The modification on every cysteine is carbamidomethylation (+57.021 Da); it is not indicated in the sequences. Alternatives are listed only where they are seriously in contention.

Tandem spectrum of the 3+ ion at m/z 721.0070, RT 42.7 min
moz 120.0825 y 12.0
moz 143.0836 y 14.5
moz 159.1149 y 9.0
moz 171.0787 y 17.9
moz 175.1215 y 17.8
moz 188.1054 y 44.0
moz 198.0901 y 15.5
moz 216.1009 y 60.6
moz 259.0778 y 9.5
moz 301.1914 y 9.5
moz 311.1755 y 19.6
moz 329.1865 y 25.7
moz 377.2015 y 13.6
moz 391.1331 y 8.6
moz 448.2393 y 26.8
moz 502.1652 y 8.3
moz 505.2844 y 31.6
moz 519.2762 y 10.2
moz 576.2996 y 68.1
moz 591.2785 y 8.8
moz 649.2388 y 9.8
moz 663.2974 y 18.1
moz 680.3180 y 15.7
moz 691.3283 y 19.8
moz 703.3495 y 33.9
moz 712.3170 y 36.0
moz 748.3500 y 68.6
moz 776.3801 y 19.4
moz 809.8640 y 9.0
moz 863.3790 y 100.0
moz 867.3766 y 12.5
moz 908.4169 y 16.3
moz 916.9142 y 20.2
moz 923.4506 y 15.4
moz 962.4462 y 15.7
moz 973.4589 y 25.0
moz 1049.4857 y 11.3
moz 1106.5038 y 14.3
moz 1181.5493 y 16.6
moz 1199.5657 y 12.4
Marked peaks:
175.1215 → y_1 +R
377.2015 → y_3 +AM
448.2393 → y_4 +A
519.2762 → y_5 +A
576.2996 → y_6 +G
691.3283 → y_7 +D
748.3500 → y_8 +G
863.3790 → y_9 +D
962.4462 → y_10 +V
1049.4857 → y_11 +S
1106.5038 → y_12 +G
809.8640 → y_17++
867.3766 → y_18++ +D
916.9142 → y_19++ +V
973.4589 → y_20++ +L
216.1009 → b_2 +NT
329.1865 → b_3 +L
1199.5657 → b_12
198.0901 → b_2-H2O
311.1755 → b_3-H2O
776.3801 → b_8-H2O
1181.5493 → b_12-H2O
591.2785 → b_12-H2O++
188.1054 → a_2
301.1914 → a_3
143.0836 → internal AA
120.0825 → Imm-F
Best match: NTLVDGHGNFGSVDGDGAAAMR - confident
Theoretical neutral mass: 2159.9654 Da
Matched intensity: 75%
Bonds covered: 15 of 21
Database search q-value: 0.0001
Protein match: DNA gyrase subunit A (gyrA, A0AAW9K1X2)
Position in protein: 101-122
Organism: Carnobacterium maltaromaticum
Neutral mass: 2159.999 Da

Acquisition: Conditions of this sample: material: bacterial cells; medium: meat simulation medium; time: exponential growth phase. Peptides were generated by digestion with trypsin. Data were collected with HCD fragmentation on Q Exactive HF-X.